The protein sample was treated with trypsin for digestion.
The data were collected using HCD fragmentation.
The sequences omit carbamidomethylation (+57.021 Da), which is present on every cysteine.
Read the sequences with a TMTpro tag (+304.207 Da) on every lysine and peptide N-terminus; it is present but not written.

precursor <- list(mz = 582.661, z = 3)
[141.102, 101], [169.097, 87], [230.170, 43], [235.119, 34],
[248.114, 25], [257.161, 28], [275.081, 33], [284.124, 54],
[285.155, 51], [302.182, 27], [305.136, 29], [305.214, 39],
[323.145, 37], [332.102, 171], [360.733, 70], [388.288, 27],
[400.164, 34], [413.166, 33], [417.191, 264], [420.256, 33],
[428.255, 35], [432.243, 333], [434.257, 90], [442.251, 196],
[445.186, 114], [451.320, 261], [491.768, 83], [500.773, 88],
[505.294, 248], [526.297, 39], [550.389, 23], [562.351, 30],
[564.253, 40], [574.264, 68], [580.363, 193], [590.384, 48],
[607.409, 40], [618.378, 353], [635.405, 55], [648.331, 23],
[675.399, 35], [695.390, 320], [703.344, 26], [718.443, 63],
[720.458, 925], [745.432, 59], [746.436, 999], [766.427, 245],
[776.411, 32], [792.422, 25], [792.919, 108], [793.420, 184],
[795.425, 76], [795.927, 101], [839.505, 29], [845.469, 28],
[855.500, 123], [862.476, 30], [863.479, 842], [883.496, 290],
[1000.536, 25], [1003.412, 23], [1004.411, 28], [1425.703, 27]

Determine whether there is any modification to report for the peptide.
Modifications to report: none.

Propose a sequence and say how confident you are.
EAIQHPADEK
Estimated probability: 0.99
Other possibilities: nothing close

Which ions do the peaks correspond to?
141.102 (internal-PA-CO) | 169.097 (internal-PA) | 235.119 (internal-HP) | 284.124 (internal-PAD) | 305.214 (tag ion) | 413.166 (internal-PADE) | 432.243 (y5(2+)) | 434.257 (b1) | 442.251 (b5(2+)) | 451.320 (y1) | 491.768 (y6-H2O(2+)) | 500.773 (y6(2+)) | 505.294 (b2) | 526.297 (b7(2+)) | 562.351 (y2-H2O) | 580.363 (y2) | 590.384 (a3) | 618.378 (b3) | 648.331 (b9(2+)) | 695.390 (y3) | 718.443 (a4) | 746.436 (b4) | 766.427 (y4) | 845.469 (y5-H2O) | 855.500 (a5) | 863.479 (y5) | 883.496 (b5) | 1000.536 (y6)